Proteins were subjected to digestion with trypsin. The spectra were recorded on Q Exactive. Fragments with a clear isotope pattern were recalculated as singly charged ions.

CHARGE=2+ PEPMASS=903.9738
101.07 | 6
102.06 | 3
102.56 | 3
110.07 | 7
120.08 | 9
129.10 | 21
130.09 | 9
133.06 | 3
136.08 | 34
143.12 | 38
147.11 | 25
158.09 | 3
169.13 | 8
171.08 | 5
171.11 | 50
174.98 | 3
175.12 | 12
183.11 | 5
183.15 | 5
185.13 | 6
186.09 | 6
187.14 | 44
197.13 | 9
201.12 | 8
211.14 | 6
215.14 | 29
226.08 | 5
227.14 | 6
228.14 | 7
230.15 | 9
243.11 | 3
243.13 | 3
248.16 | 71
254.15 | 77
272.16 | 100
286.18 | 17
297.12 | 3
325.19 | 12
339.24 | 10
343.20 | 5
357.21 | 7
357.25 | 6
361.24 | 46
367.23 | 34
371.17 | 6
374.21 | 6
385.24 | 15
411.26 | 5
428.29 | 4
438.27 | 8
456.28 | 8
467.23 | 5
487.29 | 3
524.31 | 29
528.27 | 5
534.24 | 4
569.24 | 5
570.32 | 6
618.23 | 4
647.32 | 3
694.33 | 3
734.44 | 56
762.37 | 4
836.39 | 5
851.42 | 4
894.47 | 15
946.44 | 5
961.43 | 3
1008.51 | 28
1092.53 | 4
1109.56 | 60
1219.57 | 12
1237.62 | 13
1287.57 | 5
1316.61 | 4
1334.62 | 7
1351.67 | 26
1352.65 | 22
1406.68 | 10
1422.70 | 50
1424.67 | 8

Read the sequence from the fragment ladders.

Converting the precursor at m/z 903.9738 (2+) to neutral mass gives 1805.933 Da.

y ions in order from the C-terminus, measured from water plus a proton (19.018):
y1 147.11: +128.09 = K
y2 248.16: +101.05 = T
y3 361.24: +113.08 = L/I
y4 524.31: +163.07 = Y
y6 734.44: +210.13 = a gap (could be L/I + P, in either order)
y7 894.47: +160.03 = C(+57.02)
y8 1008.51: +114.04 = N
y9 1109.56: +101.05 = T
y10 1237.62: +128.06 = Q
y11 1351.67: +114.05 = N
y12 1422.70: +71.03 = A
The gap from the last y ion to the whole peptide (MH+) is 384.24, which corresponds to residues not identified by this step

b series | from N-terminus | start H+ (1.007):
b2 171.11: +170.10 = a gap (could be A + V, or G + L/I, in either order)
b3 272.16: +101.05 = T
b4 385.24: +113.08 = L/I
b5 456.28: +71.04 = A
b6 570.32: +114.04 = N

These steps get as far as (170.10 Da)TLANQTNC(+57.02)(210.13 Da)YLTK, leaving the gaps open. Read L as L or I.

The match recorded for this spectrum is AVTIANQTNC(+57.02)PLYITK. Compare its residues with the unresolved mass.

170.10 Da is AV, whose residues add up to 170.106.
210.13 Da is PL, whose residues add up to 210.137.
The peptide's calculated mass is 1805.935 Da.

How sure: almost certain, 99%
Ions assigned:
101.07	imm(Q)
129.10	y1-H2O
130.09	y1-NH3
136.08	imm(Y)
143.12	a2
147.11	y1
158.09	int AN-CO
171.11	b2
183.11	int VT-H2O
183.15	int PL-CO
185.13	int IA
186.09	int AN
187.14	int TI-CO
197.13	int TI-H2O
201.12	int VT
211.14	int PL
215.14	int TI
230.15	y2-H2O
243.11	int NQ
248.16	y2
254.15	b3-H2O
272.16	b3
286.18	int TIA
357.25	a4
361.24	y3
367.23	b4-H2O
371.17	int C(+57.02)PL
374.21	int PLY
385.24	b4
438.27	b5-H2O
456.28	b5
487.29	int PLYI
524.31	y4
534.24	int C(+57.02)PLY
570.32	b6
734.44	y6
894.47	y7
1008.51	y8
1092.53	y9-NH3
1109.56	y9
1237.62	y10
1351.67	y11
1422.70	y12